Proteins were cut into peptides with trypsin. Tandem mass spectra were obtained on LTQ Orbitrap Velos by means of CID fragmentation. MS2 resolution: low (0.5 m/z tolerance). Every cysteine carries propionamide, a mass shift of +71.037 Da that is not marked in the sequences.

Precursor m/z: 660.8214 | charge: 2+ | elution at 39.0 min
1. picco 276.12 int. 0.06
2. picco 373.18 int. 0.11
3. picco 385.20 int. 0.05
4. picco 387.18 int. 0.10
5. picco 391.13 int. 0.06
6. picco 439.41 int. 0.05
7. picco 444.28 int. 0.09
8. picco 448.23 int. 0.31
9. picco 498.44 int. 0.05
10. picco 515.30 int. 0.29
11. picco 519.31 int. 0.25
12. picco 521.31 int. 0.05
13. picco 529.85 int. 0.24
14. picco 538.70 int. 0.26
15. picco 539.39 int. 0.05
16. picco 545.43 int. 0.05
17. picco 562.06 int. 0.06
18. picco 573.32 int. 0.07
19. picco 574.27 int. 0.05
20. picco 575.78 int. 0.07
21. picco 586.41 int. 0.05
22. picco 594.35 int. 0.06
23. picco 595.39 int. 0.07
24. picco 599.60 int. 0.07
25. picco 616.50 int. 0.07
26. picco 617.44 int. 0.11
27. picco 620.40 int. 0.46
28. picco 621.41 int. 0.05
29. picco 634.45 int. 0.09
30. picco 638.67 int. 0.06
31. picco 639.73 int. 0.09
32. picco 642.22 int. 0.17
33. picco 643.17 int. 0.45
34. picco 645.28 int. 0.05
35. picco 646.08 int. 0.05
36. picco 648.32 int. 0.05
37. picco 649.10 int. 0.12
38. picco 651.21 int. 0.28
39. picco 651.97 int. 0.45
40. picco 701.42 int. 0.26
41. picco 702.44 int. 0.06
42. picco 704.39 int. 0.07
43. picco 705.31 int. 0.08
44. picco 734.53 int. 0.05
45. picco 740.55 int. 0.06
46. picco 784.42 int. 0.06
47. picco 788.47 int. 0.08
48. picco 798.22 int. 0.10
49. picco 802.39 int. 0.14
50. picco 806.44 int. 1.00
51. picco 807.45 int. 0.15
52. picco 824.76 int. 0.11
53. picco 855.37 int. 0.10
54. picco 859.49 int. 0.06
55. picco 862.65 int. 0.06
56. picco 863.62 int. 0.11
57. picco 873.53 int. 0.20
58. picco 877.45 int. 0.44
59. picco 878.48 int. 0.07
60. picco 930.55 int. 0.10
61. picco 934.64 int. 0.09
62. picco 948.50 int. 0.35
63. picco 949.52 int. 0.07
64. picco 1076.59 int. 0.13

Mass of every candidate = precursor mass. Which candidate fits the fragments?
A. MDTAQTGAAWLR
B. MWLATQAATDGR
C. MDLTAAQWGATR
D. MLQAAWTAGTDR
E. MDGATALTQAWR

It is D, MLQAAWTAGTDR. The b and y ions that match come to 5 for A, 5 for B, 2 for C, 18 for D and 1 for E.

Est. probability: 0.99
Fragment matches:
y7: 806.44
y6: 620.40
precursor-H2O 2+: 651.97
y8: 877.45
y9: 948.50
y4: 448.23
b5: 515.30
b6: 701.42
y5: 519.31
y10-H2O 2+: 529.85
b8: 873.53
y7 isotope: 807.45
b7: 802.39
y10: 1076.59
b3 or y3-H2O: 373.18
b9: 930.55
b8-H2O: 855.37
b4: 444.28
y7-H2O: 788.47
y9 isotope: 949.52
y8 isotope: 878.48
y11 2+: 595.39
b7-H2O: 784.42
y8-H2O: 859.49
b6 isotope: 702.44
y3: 391.13
y6 isotope: 621.41
y8 2+: 439.41